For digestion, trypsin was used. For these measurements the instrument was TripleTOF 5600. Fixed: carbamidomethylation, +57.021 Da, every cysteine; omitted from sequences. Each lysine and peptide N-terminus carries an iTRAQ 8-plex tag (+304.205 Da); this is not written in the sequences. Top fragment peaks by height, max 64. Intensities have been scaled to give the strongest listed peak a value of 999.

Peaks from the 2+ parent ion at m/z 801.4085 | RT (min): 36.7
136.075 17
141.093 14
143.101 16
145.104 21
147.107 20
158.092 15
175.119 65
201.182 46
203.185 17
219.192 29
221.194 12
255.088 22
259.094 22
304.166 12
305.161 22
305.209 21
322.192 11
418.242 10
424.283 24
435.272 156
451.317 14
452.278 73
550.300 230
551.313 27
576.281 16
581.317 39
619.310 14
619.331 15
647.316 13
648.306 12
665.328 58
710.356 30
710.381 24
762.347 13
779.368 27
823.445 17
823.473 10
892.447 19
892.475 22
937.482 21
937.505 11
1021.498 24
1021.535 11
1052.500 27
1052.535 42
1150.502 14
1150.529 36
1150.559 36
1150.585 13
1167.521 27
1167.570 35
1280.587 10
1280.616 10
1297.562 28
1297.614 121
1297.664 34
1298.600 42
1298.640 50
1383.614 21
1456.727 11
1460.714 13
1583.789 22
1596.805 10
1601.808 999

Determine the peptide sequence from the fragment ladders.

Precursor (2+) at m/z 801.4085: neutral mass 1600.802 Da.

y ladder, starting at 19.018 for water plus a proton, read from the C-terminus:
y1 175.119: +156.101 = R
y2 322.192: +147.073 = F
y3 435.272: +113.080 = L/I
y4 550.300: +115.028 = D
y5 665.328: +115.028 = a mass that would fit D
y6 779.368: +114.040 = N
y7 892.447: +113.079 = L/I
y8 1021.498: +129.051 = E
y9 1150.529: +129.031 = E
Remaining mass between the last y ion and MH+: 451.28 = F with the terminal +304.21

Take a proton (1.007) as the start and read the b series from the N-terminus:
b1 452.278: +451.271 = F with the terminal +304.21
b2 581.317: +129.039 = E
b3 710.356: +129.039 = E
b4 823.445: +113.089 = L/I
b5 937.482: +114.037 = N
b? 1280.616: +343.134 = a stretch that the mass alone does not identify
Gap from the last b ion to MH+ - H2O: 303.18 = maybe F + R; order not shown

Putting the steps together: FEELN[115.028]DLFR. This is not a full sequence. Any L could be I.

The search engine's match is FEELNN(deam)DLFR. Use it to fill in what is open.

115.028: N(deam), 115.027 by calculation
The whole peptide comes to 1600.804 Da, against 1600.802 measured.

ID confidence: high, 99%
Peak identities: {"158.09": "y1-NH3", "175.12": "y1", "305.16": "y2-NH3", "322.19": "y2", "418.24": "y3-NH3", "424.28": "a1", "435.27": "y3", "452.28": "b1", "550.30": "y4", "581.32": "b2", "647.32": "y5-H2O", "648.31": "y5-NH3", "665.33": "y5", "710.36": "b3", "762.35": "y6-NH3", "779.37": "y6", "823.45": "b4", "892.45": "y7", "937.48": "b5", "1021.50": "y8", "1052.54": "b6", "1150.53": "y9", "1167.57": "b7", "1280.62": "b8", "1601.81": "prec"}